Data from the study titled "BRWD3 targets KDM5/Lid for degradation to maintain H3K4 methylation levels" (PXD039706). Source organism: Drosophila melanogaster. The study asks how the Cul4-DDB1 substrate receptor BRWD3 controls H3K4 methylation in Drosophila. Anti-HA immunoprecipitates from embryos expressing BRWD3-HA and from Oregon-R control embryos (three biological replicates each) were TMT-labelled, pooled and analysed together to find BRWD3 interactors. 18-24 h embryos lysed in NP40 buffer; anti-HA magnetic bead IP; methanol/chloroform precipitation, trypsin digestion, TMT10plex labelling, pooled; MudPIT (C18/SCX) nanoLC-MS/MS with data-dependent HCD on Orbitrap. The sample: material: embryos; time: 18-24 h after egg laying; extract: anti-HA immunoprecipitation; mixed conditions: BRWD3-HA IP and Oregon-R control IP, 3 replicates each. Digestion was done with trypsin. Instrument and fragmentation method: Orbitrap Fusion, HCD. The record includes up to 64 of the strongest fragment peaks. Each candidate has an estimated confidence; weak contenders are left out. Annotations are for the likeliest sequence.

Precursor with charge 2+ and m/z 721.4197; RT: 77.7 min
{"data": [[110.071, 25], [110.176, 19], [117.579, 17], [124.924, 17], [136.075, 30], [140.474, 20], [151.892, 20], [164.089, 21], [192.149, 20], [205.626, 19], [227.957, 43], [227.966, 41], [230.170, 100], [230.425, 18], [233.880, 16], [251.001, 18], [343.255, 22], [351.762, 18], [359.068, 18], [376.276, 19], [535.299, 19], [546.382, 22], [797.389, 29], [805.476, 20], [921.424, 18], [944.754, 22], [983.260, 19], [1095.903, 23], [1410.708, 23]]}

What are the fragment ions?
mz,ion
376.276,y1
546.382,y3
805.476,y5
343.255,b1
797.389,b4
136.075,imm(Y)
230.170,cleaved tag

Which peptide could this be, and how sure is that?
(+229.16)-LYMC(+57.02)VLGK(+229.16)
Confidence in the match: secure